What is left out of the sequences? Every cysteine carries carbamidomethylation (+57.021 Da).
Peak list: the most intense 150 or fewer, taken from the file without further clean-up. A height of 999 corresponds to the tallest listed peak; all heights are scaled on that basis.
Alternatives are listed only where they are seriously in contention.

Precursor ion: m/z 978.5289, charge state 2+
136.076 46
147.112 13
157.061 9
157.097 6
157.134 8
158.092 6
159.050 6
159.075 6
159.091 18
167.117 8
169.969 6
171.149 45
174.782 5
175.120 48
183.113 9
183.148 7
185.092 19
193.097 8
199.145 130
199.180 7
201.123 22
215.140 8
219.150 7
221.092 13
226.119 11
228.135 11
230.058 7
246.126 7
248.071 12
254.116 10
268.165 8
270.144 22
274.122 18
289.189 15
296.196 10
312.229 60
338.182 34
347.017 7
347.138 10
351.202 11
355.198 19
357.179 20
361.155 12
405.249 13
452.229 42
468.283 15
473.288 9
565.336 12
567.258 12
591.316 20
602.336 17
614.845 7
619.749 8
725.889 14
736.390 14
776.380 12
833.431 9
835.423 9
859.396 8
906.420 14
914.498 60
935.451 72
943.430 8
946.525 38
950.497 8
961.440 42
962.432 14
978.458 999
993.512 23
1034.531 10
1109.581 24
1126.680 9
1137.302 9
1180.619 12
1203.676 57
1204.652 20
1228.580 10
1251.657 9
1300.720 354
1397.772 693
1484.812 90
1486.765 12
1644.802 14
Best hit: VVLCSPPPIADEILYAAK (99%)
Elemental formula: C90H146N20O26S
Calculated mass: 1955.0438 Da
Share of listed intensity explained: 47%
Backbone bonds with an ion: 9 of 17
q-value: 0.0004
Neutral mass: 1955.043 Da
Order not shown by the fragments: P8-I13, L14-Y15
Peak assignments:
1397.772 → y13
1300.720 → y12
199.145 → b2
1484.812 → y14
312.229 → b3
1203.676 → y11
136.076 → imm. Y
171.149 → a2
201.123 → y2-NH3
591.316 → internal-PPPIAD
185.092 → internal-SP
274.122 → internal-LC
602.336 → y11^2+
289.189 → y3
147.112 → y1
405.249 → internal-PPPI
248.071 → internal-CS
361.155 → internal-LCS
565.336 → y5
246.126 → internal-LC-CO
230.058 → internal-CS-H2O
157.097 → internal-SP-CO

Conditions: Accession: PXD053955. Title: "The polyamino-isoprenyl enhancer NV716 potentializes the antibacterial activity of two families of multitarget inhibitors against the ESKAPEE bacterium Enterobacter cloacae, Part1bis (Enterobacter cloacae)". Sample: Enterobacter cloacae. The sample: strain: ATCC 23355; material: cell lysate; extract: streptavidin enrichment of click-labelled proteins. The proteins underwent trypsin digestion. The experiment used Q Exactive Plus as its mass spectrometer. Fragment peaks have been charge-reduced to 1+ wherever their charge could be determined.